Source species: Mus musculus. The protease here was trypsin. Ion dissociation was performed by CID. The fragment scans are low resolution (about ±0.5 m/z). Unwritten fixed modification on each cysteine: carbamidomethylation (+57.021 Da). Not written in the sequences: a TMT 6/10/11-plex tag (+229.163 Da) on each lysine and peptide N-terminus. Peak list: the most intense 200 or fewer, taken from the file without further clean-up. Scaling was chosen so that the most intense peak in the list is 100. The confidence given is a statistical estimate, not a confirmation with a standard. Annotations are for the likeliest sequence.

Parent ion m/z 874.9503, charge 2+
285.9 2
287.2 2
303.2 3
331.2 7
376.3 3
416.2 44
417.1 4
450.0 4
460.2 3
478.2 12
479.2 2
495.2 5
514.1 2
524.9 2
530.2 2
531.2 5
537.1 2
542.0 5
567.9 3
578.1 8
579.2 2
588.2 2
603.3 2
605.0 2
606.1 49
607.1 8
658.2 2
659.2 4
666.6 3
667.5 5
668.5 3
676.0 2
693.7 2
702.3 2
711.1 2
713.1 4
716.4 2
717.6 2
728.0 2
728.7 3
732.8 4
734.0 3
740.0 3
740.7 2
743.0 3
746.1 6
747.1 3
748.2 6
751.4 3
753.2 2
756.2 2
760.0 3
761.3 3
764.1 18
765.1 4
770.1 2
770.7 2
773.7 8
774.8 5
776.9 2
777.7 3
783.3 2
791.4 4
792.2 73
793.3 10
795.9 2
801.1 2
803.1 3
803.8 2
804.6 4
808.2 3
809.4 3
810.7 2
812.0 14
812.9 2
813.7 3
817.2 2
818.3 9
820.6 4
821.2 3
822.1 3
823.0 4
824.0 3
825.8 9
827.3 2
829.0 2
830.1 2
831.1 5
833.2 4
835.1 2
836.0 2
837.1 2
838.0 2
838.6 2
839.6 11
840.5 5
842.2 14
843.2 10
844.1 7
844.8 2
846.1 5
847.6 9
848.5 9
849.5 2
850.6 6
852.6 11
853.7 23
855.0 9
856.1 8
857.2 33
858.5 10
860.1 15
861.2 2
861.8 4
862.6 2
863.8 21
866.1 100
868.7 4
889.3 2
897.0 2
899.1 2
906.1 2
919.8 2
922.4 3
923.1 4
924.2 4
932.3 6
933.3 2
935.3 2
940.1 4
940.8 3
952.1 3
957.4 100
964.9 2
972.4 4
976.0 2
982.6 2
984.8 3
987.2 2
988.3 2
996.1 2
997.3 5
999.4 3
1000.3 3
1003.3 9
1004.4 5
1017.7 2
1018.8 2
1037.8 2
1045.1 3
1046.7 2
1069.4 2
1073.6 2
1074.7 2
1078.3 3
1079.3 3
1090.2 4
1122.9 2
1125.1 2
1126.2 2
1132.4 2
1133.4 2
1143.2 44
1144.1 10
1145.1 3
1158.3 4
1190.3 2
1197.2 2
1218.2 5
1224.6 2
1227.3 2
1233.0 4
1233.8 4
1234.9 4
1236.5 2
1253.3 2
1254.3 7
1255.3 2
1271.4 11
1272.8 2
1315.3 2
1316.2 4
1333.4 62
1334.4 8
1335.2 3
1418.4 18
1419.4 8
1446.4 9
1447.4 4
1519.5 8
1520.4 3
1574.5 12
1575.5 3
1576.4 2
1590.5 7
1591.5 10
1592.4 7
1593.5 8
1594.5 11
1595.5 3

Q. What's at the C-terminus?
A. Arginine (R).

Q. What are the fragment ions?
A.
mz,ion
416.2,y_3 +IQR
531.2,y_4 +D
659.2,y_5 +Q
746.1,y_6 +S
860.1,y_7 +N
957.4,y_8 +P
1143.2,y_9 +W
1271.4,y_10 +Q
1418.4,y_11 +F
478.2,b_2 +TF
606.1,b_3 +Q
792.2,b_4 +W
889.3,b_5 +P
1003.3,b_6 +N
1090.2,b_7 +S
1333.4,b_9 +QD
1446.4,b_10 +I
1574.5,b_11 +Q
842.2,y_7-H2O
460.2,b_2-H2O
588.2,b_3-H2O
450.0,a_2
578.1,a_3
764.1,a_4
866.1,precursor-H2O(2+)
417.1,y_3 iso1
479.2,b_2 iso1
607.1,b_3 iso1
747.1,y_6 iso1
793.3,b_4 iso1
1004.4,b_6 iso1
1144.1,y_9 iso1
1334.4,b_9 iso1
1419.4,y_11 iso1
1447.4,b_10 iso1
1575.5,b_11 iso1

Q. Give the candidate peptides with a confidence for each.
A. TFQWPNSQDIQR 99%

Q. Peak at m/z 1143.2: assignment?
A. m/z 1143.2 is identified as y_9, representing the last 9 residues (WPNSQDIQR), charge 1+.

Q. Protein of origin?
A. Dol-P-Glc:Glc(2)Man(9)GlcNAc(2)-PP-Dol alpha-1,2-glucosyltransferase (Alg10b, Q3UGP8), residues 460 to 471.

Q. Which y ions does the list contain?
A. y3, y4, y5, y6, y7, y8, y9, y10 and y11.

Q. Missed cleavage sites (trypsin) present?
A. Count: 0.